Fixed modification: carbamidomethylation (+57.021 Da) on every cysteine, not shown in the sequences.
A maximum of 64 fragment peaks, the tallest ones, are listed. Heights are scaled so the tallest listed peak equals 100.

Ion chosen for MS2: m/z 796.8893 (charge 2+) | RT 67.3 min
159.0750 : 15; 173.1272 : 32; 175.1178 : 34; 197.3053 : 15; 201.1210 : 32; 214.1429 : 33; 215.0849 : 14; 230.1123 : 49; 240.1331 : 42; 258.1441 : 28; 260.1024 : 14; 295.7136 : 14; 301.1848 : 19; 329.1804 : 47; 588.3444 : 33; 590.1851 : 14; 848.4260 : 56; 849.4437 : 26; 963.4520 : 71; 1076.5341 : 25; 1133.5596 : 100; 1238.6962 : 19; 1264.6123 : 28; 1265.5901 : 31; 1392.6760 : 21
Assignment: VTGAMGLDMESAALAR
Conf.: 99%
Mods: none
Chemical formula: C65H113N19O23S2
Calculated monoisotopic mass: 1591.7698 Da
Error: -3.6 ppm
Cleavages seen: 9 of 15
Protein: Putative Adenosylhomocysteine nucleosidase (NITMOv2_0720, A0A0K2G857)
Observed mass: 1591.764 Da
Identified fragments:
- 175.1178: y1
- 588.3444: y6
- 848.4260: y8
- 963.4520: y9
- 1076.5341: y10
- 1133.5596: y11
- 1264.6123: y12
- 201.1210: b2
- 258.1441: b3
- 329.1804: b4
- 240.1331: b3-H2O
- 173.1272: a2
- 301.1848: a4
- 159.0750: internal-TG
- 230.1123: internal-TGA

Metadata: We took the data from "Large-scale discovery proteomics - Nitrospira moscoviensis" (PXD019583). Biological source: Nitrospira moscoviensis. Deep discovery proteomics of the nitrite-oxidizing bacterium Nitrospira moscoviensis grown on nitrite in a membrane bioreactor, to confirm expression of a genome-scale metabolic model. A soluble/whole-cell protein digest was split into 8 high pH reversed-phase fractions, and a membrane protein fraction was digested with five protease schemes; each was injected in duplicate. Experimental condition: run type: fraction series; strain: M-1; genome: NZ_CP011801.1; material: cells; medium: NOB mineral salts medium with nitrite; setting: membrane bioreactor, steady state; extract: soluble protein fraction, high pH reversed-phase fractionated; fraction: high pH fraction 5. Protein digestion was performed with trypsin. Data were collected on Q Exactive.